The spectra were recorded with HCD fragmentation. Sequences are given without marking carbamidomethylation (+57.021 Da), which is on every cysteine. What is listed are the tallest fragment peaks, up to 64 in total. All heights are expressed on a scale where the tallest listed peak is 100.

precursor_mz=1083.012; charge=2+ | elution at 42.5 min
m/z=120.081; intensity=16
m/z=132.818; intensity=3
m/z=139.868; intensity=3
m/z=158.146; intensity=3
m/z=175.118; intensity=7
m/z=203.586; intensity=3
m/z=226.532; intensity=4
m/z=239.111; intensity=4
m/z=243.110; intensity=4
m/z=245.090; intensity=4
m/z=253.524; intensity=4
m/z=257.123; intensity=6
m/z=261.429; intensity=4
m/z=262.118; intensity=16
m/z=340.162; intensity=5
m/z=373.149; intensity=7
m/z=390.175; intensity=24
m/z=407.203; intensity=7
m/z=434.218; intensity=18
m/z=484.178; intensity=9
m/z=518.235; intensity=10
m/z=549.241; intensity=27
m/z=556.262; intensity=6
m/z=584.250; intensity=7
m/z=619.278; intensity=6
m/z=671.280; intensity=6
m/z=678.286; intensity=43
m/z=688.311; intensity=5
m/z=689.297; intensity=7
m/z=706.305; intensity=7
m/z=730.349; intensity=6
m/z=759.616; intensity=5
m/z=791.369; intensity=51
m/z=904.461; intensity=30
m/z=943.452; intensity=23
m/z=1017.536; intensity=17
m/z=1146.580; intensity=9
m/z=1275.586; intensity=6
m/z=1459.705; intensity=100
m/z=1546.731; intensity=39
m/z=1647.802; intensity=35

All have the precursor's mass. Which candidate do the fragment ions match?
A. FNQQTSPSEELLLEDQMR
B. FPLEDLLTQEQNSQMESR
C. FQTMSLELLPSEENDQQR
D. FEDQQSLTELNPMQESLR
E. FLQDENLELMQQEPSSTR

It is A, FNQQTSPSEELLLEDQMR. The counts of b and y ions that match are 17 for A, 1 for B, 1 for C, 1 for D and 1 for E.

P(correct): 0.99
Peak labels:
mz,ion
175.118,y1
434.218,y3
549.241,y4
678.286,y5
791.369,y6
904.461,y7
1017.536,y8
1146.580,y9
1459.705,y12
730.349,y12 2+
1546.731,y13
1647.802,y14
262.118,b2
390.175,b3
518.235,b4
619.278,b5
706.305,b6
943.452,y16-H2O 2+
245.090,b2-NH3
373.149,b3-NH3
688.311,b6-H2O
243.110,int. NQ
257.123,int. QQ
556.262,int. PSEEL
120.081,F immonium